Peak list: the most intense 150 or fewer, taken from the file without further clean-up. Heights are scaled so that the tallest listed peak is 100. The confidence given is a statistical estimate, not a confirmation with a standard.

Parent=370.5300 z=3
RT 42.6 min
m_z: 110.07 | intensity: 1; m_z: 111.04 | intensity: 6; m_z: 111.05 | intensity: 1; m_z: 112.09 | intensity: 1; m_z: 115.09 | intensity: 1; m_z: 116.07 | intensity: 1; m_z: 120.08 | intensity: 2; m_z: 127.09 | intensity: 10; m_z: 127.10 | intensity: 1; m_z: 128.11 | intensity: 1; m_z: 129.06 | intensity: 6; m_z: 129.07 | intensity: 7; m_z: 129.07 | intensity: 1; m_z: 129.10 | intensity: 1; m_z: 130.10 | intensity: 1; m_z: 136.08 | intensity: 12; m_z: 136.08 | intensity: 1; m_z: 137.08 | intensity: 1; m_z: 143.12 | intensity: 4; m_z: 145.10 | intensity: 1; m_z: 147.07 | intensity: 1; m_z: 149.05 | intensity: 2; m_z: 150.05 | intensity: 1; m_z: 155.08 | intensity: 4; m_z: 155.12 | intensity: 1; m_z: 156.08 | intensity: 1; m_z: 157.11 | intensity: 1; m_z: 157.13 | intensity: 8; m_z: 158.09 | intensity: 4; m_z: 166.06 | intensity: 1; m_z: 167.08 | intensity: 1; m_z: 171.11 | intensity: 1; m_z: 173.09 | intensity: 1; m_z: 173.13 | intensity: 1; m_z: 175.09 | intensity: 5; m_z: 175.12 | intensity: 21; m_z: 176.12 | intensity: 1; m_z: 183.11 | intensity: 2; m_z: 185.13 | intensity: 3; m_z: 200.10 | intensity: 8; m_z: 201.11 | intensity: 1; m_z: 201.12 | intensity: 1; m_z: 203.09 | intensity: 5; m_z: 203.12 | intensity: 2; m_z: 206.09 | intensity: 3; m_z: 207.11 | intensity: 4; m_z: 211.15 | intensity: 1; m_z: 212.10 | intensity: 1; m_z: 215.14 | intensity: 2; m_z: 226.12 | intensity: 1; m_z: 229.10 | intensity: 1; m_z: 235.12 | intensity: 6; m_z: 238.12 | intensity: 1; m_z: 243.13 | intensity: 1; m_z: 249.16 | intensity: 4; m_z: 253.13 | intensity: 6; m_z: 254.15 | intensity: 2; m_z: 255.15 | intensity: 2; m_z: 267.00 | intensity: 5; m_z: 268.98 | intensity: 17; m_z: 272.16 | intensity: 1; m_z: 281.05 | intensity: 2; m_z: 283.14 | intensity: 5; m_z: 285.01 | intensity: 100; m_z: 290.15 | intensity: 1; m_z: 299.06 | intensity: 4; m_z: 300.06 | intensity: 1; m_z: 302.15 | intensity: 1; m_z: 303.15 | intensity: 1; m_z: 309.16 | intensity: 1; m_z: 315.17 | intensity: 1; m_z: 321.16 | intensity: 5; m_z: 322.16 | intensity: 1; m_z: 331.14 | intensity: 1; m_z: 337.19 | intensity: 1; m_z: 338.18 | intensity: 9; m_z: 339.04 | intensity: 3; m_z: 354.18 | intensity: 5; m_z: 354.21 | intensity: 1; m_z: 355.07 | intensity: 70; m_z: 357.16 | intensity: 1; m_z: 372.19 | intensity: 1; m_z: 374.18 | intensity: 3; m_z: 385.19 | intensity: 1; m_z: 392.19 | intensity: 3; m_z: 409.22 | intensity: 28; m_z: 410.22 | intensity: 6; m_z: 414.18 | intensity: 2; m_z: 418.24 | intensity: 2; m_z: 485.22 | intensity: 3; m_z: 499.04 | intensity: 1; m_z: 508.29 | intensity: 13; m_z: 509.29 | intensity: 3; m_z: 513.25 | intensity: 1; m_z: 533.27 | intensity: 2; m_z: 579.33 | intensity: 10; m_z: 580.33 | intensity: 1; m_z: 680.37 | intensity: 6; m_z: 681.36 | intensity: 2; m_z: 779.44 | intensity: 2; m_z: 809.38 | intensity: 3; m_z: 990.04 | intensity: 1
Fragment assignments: y1 +R = 175.12, y2 +Y = 338.18, y3 +A = 409.22, y4 +V = 508.29, y5 +A = 579.33, y6 +T = 680.37, y7 +V = 779.44, b2 +GA = 129.07, b3 +A = 200.10, b4 +M = 331.14, y1-H2O = 157.11, y1-NH3 = 158.09, y2-NH3 = 321.16, y3-NH3 = 392.19, b6-H2O = 513.25, a4 = 303.15, int. VTA-H2O = 254.15, int. VTA = 272.16, int. AMV = 302.15, immonium R-NH3 = 112.09, immonium Y = 136.08, immonium Y iso1 = 137.08, y1 iso1 = 176.12, b3 iso1 = 201.11, y2-NH3 iso1 = 322.16, y3 iso1 = 410.22, y4 iso1 = 509.29, y5 iso1 = 580.33
Putative peptide: GAAMVTAVAYR
Posterior probability: 0.99
Theoretical neutral mass: 1108.5699 Da
Matched intensity: 30%
Backbone bonds with an ion: 9 of 10
Precursor neutral mass: 1108.568 Da
Order not shown by the fragments: G1-A2

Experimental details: The sample under study is from Homo sapiens. The protease here was trypsin. These are HCD spectra.